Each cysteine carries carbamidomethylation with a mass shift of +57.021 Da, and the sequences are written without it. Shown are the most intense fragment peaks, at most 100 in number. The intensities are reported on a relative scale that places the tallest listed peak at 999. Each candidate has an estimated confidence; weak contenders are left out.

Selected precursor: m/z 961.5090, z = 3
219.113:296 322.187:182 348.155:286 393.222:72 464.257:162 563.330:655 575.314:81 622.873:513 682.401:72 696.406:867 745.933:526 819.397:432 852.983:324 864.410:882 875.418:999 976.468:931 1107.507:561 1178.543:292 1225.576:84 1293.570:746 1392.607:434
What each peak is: {"y6": 575.314, "y9": 875.418, "y10": 976.468, "y11": 1107.507, "y12": 1178.543, "y13": 1293.570, "b3": 322.187, "b4": 393.222, "b5": 464.257, "b6": 563.330, "b12(2+)": 622.873, "b13(2+)": 696.406, "b14(2+)": 745.933, "b16(2+)": 852.983}
Rank 1: ALHAAVKPIETLFVVDAMTGQDAANTAK (fairly high, 90%)
PTMs: none
Elemental formula: C127H208N34O40S
Protein's organism: Pseudomonas putida
Observed mass: 2881.505 Da
Order not shown by the fragments: A1-H3, K7-L12, G20-D22, A23-K28

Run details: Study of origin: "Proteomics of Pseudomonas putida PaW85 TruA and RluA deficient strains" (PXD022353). The sample under study is from Pseudomonas putida KT2440. Sample details: strain: PaW85 (KT2440 isogenic); material: whole cells; genotype: wild type; medium: M9 glucose + casamino acids; time: mid-log phase. The sample was digested using trypsin. Data acquired on LTQ Orbitrap XL.